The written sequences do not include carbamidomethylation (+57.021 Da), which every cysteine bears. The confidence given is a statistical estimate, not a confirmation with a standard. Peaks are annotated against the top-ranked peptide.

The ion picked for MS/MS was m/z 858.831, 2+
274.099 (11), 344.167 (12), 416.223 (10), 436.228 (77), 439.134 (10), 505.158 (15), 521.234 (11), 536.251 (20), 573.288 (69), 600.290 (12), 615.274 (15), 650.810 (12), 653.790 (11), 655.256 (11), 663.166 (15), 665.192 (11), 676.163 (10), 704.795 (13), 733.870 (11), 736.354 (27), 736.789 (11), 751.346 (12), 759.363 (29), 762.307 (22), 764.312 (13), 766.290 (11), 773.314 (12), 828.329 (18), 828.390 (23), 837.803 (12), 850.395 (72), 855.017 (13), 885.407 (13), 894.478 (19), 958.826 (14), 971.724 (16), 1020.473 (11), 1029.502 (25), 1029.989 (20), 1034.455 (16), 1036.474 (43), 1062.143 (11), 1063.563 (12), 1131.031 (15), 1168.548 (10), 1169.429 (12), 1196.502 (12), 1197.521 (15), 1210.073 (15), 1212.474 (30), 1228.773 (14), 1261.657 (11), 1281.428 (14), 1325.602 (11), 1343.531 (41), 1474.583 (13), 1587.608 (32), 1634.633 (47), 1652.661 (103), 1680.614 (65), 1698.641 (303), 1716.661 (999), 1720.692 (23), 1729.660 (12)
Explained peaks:
* 436.228 = y4
* 850.395 = y7
* 573.288 = y5
* 1036.474 = y8
* 1343.531 = y10
* 1587.608 = y12
* 736.354 = y6
* 1281.428 = b9
* 704.795 = y11-CH4SO^2
* 1196.502 = y9
* 736.789 = y11^2
Likeliest peptide: EDEM(ox)CWNYHGGFR 0.99
Mods: oxidation on M4
Calculated monoisotopic mass: 1715.6457 Da
Share of listed intensity explained: 16%
Backbone bonds with an ion: 9 of 12
Measured neutral mass: 1715.647 Da

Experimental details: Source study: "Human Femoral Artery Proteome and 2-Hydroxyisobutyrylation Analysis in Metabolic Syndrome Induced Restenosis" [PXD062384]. Sampled organism(s): Homo sapiens. Peptides were produced with trypsin as the protease. Acquisition was done on timsTOF Pro. Peaks come from MaxQuant's processed lists, in which most multiply charged fragments are given as 1+.